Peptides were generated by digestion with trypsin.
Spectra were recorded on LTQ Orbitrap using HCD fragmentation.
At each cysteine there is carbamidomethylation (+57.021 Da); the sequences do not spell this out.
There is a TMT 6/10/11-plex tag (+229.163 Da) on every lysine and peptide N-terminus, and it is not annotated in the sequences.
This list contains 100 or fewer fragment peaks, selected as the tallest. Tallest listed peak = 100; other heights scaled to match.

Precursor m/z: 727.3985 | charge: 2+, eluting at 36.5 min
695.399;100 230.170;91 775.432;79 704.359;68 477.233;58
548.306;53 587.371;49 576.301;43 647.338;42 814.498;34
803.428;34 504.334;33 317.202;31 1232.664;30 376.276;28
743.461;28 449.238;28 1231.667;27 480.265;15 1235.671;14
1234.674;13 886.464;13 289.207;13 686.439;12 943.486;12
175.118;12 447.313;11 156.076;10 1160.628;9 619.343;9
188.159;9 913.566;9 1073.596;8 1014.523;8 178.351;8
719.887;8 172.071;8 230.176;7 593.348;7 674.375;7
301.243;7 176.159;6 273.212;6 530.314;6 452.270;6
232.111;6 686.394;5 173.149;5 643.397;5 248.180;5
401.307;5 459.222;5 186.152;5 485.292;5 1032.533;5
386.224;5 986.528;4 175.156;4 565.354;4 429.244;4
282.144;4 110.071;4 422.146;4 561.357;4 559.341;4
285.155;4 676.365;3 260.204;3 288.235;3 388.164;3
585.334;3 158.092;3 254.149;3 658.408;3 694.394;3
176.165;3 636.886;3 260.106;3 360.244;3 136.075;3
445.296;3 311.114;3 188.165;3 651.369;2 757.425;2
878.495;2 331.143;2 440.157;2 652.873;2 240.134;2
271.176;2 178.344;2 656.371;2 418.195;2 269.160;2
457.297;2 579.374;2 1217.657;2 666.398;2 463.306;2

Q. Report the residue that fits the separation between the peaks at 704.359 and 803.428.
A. Gap: 99.069 | Match: valine (V) | Residue mass: 99.068

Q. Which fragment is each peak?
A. 376.276: y1 +K, 447.313: y2 +A, 504.334: y3 +G, 651.369: y4 +M[+15.9949], 878.495: y7 +AGV, 317.202: b1 +S, 477.233: b2 +C, 576.301: b3 +V, 647.338: b4 +A, 704.359: b5 +G, 803.428: b6 +V, 587.371: y4-CH4SO, 686.439: y5-CH4SO, 743.461: y6-CH4SO, 814.498: y7-CH4SO, 913.566: y8-CH4SO, 1073.596: y9-CH4SO, 459.222: b2-H2O, 886.464: b7-CH4SO, 943.486: b8-CH4SO, 1014.523: b9-CH4SO, 289.207: a1, 449.238: a2, 548.306: a3, 619.343: a4, 676.365: a5, 775.432: a6, 695.399: precursor-CH4SO^2, 331.143: int(CVA), 388.164: int(CVAG), 230.170: cleaved tag

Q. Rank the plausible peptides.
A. {"SCVAGVM[+15.9949]GAK": "99%"}

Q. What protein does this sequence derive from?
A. Fibulin-2 (Fbln2, P37889, Mus musculus), residues 478 to 487.

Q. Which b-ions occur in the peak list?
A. b1, b2, b3, b4, b5 and b6.